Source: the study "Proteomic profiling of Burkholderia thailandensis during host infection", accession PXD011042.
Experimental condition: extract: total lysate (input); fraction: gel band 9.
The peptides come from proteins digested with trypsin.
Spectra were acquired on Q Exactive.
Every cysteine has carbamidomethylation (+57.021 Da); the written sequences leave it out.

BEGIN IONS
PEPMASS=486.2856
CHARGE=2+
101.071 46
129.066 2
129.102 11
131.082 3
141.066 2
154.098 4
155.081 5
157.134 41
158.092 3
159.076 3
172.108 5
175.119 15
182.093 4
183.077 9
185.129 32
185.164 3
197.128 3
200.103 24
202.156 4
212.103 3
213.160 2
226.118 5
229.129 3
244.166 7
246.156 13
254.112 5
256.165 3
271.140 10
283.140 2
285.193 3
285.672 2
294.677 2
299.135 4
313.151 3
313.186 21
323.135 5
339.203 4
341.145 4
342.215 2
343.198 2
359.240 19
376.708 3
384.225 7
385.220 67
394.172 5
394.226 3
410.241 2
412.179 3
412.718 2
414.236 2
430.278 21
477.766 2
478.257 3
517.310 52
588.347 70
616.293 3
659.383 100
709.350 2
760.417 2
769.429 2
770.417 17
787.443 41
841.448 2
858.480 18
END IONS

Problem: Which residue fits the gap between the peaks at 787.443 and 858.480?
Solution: The peaks are 71.037 apart, matching alanine (A) with residue mass 71.037.

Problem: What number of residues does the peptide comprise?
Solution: 10 residues.

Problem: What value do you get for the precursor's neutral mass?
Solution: 970.557 Da [(m/z − 1.00728) × 2].

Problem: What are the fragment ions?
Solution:
- 659.383: y7
- 588.347: y6
- 385.220: y8-H2O²⁺
- 517.310: y5
- 101.071: imm Q
- 157.134: a2
- 787.443: y8
- 185.129: b2
- 200.103: internal AQ
- 313.186: b3
- 430.278: y4
- 359.240: y3
- 858.480: y9
- 770.417: y8-NH3
- 175.119: y1
- 246.156: y2
- 271.140: internal AQA
- 384.225: b4
- 172.108: internal AQ-CO
- 394.226: y8²⁺
- 131.082: internal AS-CO
- 159.076: internal AS
- 158.092: y1-NH3
- 256.165: internal ALA
- 229.129: y2-NH3
- 285.193: a3
- 294.677: y6²⁺
- 769.429: y8-H2O
- 342.215: y3-NH3
- 841.448: y9-NH3
- 343.198: internal ASAL
- 285.672: y6-H2O²⁺
- 141.066: internal AS-H2O

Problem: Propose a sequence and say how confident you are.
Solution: LAQAASALAR
ID confidence: 99%

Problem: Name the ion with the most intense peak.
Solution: m/z 659.383 = y7; the last 7 residues (AASALAR), charge 1+.

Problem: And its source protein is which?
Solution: 2-dehydro-3-deoxy-phosphogluconate aldolase (eda, A0AAW9CT32, Burkholderia thailandensis), residues 199 to 208.

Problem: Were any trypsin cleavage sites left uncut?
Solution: No site was missed.

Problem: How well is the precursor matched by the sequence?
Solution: The expected m/z is 486.2853, making the error +0.7 ppm.